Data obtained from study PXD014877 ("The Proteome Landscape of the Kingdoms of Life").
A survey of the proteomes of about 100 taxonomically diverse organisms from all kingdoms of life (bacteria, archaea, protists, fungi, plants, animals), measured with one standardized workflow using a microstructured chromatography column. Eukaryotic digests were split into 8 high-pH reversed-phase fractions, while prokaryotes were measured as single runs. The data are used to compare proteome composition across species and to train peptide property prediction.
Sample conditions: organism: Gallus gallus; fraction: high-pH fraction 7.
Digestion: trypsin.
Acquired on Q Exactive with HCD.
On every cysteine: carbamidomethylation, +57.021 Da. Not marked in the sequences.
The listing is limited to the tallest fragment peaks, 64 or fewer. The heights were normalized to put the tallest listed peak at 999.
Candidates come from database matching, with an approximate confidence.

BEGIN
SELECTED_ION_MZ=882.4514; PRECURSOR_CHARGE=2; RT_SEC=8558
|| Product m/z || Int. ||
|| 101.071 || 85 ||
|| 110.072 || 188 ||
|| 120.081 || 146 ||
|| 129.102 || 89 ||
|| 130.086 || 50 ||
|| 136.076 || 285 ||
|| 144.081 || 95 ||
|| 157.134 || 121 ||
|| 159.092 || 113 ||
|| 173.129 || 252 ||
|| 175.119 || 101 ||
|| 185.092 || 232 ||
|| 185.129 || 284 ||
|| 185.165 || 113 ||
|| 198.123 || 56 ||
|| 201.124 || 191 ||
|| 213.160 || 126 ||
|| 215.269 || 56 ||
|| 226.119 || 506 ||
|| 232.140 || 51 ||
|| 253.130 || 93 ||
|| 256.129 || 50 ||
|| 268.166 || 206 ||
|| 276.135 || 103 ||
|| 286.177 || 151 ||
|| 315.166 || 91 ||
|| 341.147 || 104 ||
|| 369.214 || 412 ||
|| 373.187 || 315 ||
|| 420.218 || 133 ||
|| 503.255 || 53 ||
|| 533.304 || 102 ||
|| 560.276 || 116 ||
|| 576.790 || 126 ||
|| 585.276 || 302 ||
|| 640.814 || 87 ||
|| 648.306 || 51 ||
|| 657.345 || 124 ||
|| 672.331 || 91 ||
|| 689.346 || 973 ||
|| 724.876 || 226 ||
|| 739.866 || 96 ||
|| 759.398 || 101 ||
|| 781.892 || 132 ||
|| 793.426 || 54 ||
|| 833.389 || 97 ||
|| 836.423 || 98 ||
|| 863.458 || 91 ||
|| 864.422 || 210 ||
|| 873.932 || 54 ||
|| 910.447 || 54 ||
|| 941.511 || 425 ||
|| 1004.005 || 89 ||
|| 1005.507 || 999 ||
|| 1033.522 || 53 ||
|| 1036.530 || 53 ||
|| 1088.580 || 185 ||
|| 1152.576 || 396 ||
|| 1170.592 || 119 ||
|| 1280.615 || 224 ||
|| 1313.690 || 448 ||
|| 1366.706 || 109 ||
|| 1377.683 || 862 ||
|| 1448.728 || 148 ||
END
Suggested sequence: IATTPQFPDM(ox)ILSASR (very high, 99%)
Modifications: oxidation on M10; Elemental formula: C77H126N20O25S; Theoretical neutral mass: 1762.8924 Da; Error: -2.3 ppm; Matched intensity: 70%; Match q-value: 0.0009; Neutral mass: 1762.888 Da; Termini: one end was not made by the enzyme; Stretches of unproven order: I1-A2, P8-D9, M10-I11, S13-S15
Labelled peaks: 1005.507 (y9), 689.346 (y12 2+), 1377.683 (y12), 226.119 (int. PQ), 1313.690 (y12-CH4SO), 941.511 (y9-CH4SO), 369.214 (b4-H2O), 1152.576 (y10), 373.187 (int. PQF), 185.129 (b2), 173.129 (int. LS-CO), 1280.615 (y11), 268.166 (b3-H2O), 201.124 (int. LS), 1088.580 (y10-CH4SO), 286.177 (b3), 120.081 (imm(F)), 420.218 (y4), 781.892 (y14-NH3 2+), 576.790 (y10 2+), 657.345 (y12-CH4SO 2+), 157.134 (a2), 276.135 (int. QF), 533.304 (y5), 759.398 (b7), 175.119 (y1), 739.866 (y13 2+), 640.814 (y11 2+), 101.071 (imm(Q)), 198.123 (int. PQ-CO), 873.932 (prec-NH3 2+), 793.426 (y7), 503.255 (y9 2+)